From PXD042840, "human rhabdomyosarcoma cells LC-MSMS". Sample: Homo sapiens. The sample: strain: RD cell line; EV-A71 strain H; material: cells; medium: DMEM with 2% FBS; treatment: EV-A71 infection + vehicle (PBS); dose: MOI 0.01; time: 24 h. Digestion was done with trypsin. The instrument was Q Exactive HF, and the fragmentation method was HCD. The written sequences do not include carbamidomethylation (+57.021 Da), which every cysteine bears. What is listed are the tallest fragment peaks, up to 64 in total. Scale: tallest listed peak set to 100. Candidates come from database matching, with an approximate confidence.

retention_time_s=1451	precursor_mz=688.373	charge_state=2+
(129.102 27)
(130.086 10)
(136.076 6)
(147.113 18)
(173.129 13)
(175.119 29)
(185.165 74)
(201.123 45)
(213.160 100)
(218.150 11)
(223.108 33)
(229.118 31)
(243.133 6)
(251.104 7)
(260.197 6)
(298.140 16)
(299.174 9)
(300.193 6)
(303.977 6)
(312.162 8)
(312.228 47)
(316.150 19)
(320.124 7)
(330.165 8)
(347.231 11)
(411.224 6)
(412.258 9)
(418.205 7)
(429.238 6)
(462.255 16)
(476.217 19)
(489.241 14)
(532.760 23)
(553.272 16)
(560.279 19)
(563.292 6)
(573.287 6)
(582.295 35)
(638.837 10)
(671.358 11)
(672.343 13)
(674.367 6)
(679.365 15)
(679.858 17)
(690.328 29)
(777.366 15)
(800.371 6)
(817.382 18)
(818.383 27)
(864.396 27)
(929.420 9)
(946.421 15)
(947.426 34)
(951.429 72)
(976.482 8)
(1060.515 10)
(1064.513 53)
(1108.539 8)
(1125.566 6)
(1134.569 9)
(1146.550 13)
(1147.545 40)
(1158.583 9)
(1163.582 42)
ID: VIVLSSSHSYQR
Estimated confidence: high, 99%
Chemical formula: C60H98N18O19 | Observed mass: 1374.731 Da
Annotated peaks:
ion	m/z
imm. Y	136.08
int. LS-CO	173.13
y1	175.12
a2	185.17
int. LS	201.12
b2	213.16
int. SY-CO	223.11
int. SY	251.10
int. VLS	300.19
b3	312.23
y8++	476.22
y9++	532.76
y4	553.27
y10-H2O++	573.29
y10++	582.30
y11++	638.84
prec-H2O++	679.37
prec-NH3++	679.86
y5	690.33
y6	777.37
y7	864.40
y8	951.43
y9	1064.51
y10-NH3	1146.55
y10	1163.58
Likely co-fragmented peptide: VESLEQEAANER/2 at m/z 687.83, with b2 229.12, b3 316.15, y3 418.21, y4 489.24, y5 560.28, y7 817.38, y8 946.42